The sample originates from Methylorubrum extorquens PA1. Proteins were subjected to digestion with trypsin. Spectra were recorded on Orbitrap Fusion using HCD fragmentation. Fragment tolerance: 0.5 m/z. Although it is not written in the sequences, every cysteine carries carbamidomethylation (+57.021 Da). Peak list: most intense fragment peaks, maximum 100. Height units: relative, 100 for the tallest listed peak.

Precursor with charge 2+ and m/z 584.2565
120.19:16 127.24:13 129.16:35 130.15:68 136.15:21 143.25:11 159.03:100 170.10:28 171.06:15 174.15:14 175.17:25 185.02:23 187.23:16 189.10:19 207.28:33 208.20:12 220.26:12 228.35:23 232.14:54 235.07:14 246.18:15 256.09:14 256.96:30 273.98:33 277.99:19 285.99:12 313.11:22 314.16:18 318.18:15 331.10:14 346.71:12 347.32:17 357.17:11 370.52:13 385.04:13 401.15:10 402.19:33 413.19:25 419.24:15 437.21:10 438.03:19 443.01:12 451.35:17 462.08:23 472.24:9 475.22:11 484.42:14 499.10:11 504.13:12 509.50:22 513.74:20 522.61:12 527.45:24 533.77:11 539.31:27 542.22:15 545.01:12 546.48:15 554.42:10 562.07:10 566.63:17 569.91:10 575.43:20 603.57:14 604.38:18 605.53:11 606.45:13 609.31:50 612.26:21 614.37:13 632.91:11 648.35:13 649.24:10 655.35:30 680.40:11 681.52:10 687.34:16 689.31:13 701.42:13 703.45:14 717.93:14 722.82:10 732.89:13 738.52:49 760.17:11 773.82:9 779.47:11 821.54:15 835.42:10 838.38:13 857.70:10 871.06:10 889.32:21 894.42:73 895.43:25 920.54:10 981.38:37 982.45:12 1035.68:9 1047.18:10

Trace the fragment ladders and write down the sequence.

A neutral mass of 1166.498 Da follows from the precursor at m/z 584.2565 with charge 2+.

y ions: C-terminus first, starting mass water plus a proton (19.018):
y1 175.17: +156.15 = R
y2 232.14: +56.97 = G
y3 347.32: +115.18 = D
y5 609.31: +261.99 = a gap that fits D + F, or D + M(+15.99), or M + M, or V + Y (order open)
y ion 894.42: +285.11 = a gap that fits E + R, or V + W (order open)
y ion 981.38: +86.96 = S
Between the last y ion and the whole peptide (MH+): 186.13 = W

For the b series, read from the N-terminus and start from a proton (1.007):
b2 273.98: +272.97 = a gap that fits C(+57.02) + L/I, or S + W (order open)
b3 331.10: +57.12 = G

Joining the ladders at b 331.10 and y 609.31: 228.10 = a gap that fits D + L/I, or E + V, or M + P, or N + N (order open)

Reading, N- to C-terminus: WSG[228.10][261.99]DGR (unresolved stretches are given as masses).

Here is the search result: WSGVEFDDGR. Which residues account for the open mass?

Gap 228.10 -> VE (228.111)
Gap 261.99 -> FD (262.095)
Total: 1166.499 Da calculated, 1166.498 Da from the precursor.

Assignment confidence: 0.99
What each peak is: 120.19 = imm F | 175.17 = y1 | 232.14 = y2 | 246.18 = a2 | 256.09 = b2-H2O | 273.98 = b2 | 313.11 = b3-H2O | 331.10 = b3 | 347.32 = y3 | 402.19 = a4 | 419.24 = y7²⁺ | 575.43 = parent-H2O²⁺ | 609.31 = y5 | 894.42 = y8 | 895.43 = y8 M+1 | 981.38 = y9 | 982.45 = y9 M+1